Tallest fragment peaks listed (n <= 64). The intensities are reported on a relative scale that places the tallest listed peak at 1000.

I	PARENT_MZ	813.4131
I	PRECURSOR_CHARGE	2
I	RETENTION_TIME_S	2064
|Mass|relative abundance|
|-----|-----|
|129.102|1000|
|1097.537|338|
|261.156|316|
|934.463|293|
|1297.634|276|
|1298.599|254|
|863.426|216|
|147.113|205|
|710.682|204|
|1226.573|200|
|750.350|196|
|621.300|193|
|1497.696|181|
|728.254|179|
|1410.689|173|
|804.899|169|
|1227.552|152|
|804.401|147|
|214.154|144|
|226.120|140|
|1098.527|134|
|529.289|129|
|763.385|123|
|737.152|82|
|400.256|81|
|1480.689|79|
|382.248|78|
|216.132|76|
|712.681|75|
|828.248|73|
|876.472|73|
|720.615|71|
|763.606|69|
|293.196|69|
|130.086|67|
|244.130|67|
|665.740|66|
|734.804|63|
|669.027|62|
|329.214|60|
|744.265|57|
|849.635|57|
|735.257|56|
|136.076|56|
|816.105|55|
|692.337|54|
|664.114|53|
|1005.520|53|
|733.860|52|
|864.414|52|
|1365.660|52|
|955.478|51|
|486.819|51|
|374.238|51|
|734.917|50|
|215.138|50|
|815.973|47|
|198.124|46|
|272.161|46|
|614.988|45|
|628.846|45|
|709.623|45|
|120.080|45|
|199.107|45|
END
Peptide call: KSIAEYAIEC[Carbamidomethyl]SLNK
Certainty: 99%
Next best: -
Mods: carbamidomethylation on C10
Chemical formula: C70H116N18O24S
Precursor error: -0.9 ppm
Explained intensity: 65%
Protein match: Probable acyl-CoA dehydrogenase (fadE, O32176)
Residues: 349-362
Taxon: Bacillus subtilis
Measured neutral mass: 1624.812 Da
Specificity: one end was not made by the enzyme
Fragment assignments: 129.102: y1-H2O+; 130.086: y1-NH3+; 136.076: Y immonium; 147.113: y1+; 198.124: b2-H2O+; 199.107: b2-NH3+; 216.132: b2+; 244.130: y2-NH3+; 261.156: y2+; 272.161: int. SIA; 329.214: b3+; 374.238: y3+; 382.248: b4-H2O+; 400.256: b4+; 529.289: b5+; 621.300: y5+; 750.350: y6+; 763.385: b7+; 804.401: precursor-H2O++; 804.899: precursor-NH3++; 863.426: y7+; 876.472: b8+; 934.463: y8+; 1005.520: b9+; 1097.537: y9+; 1226.573: y10+; 1297.634: y11+; 1365.660: b12+; 1410.689: y12+; 1480.689: y13-NH3+; 1497.696: y13+

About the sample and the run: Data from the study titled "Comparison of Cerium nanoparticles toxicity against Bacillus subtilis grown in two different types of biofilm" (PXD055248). Sample species: Bacillus subtilis. The study compares the proteome of Bacillus subtilis grown in two biofilm modes, pellicle biofilm and swarming, and the bacterial response to cerium oxide and SiO2 nanoparticles at high and low concentrations in each mode. Shotgun proteomics was used to find differences linked to growth mode, such as sporulation, and to nanoparticle exposure, such as iron homeostasis. The sample was digested using trypsin. The mass spectrometer was Q Exactive.